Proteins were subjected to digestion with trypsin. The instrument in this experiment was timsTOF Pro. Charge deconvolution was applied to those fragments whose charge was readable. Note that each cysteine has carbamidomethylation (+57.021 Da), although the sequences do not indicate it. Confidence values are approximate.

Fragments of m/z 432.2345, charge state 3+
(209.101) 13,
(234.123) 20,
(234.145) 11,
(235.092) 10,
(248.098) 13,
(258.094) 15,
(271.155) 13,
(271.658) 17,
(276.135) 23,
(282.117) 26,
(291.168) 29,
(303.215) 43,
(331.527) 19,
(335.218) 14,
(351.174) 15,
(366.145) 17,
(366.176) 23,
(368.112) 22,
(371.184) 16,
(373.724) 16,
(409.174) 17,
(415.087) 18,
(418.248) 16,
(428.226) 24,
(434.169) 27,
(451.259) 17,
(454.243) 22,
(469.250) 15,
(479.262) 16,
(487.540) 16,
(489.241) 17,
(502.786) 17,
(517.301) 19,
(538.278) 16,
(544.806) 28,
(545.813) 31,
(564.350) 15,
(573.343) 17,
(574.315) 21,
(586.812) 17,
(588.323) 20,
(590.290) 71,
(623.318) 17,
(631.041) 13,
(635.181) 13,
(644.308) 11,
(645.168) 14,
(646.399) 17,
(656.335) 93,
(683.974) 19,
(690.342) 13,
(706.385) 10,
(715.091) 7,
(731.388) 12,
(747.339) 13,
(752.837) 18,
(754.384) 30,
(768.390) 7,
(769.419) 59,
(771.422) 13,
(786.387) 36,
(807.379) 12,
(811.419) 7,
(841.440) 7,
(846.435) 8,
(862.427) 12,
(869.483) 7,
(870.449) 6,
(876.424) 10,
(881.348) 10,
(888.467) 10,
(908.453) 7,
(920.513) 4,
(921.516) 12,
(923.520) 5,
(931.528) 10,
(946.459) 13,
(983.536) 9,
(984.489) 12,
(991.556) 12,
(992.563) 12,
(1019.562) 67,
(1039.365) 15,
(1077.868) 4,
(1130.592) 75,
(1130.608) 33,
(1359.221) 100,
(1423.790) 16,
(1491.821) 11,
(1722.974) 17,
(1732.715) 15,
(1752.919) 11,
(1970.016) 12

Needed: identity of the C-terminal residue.
Lysine, symbol K.

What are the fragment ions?
234.145 -> y2 +SK, 291.168 -> y3 +G, 428.226 -> y4 +H, 271.155 -> y5++ +I, 656.335 -> y6 +D, 769.419 -> y7 +I, 1019.562 -> y9 +LH, 574.315 -> y10++ +Q, 276.135 -> b2 +FQ, 754.384 -> b6, 888.467 -> y8-H2O, 1130.592 -> b10-H2O, 282.117 -> internal HGS, 366.176 -> internal HID, 479.262 -> internal LHID

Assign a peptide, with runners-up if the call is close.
{"FQLHIDIHGSK": "near certain, 99%"}

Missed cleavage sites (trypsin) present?
There are none.

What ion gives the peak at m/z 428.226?
What appears at m/z 428.226 is y4, namely the last 4 residues (HGSK), charge 1+.

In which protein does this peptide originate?
F-box only protein 15 (Fbxo15, Q9QZN0), residues 282 to 292.

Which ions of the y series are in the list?
y2, y3, y4, y5, y6, y7, y9 and y10.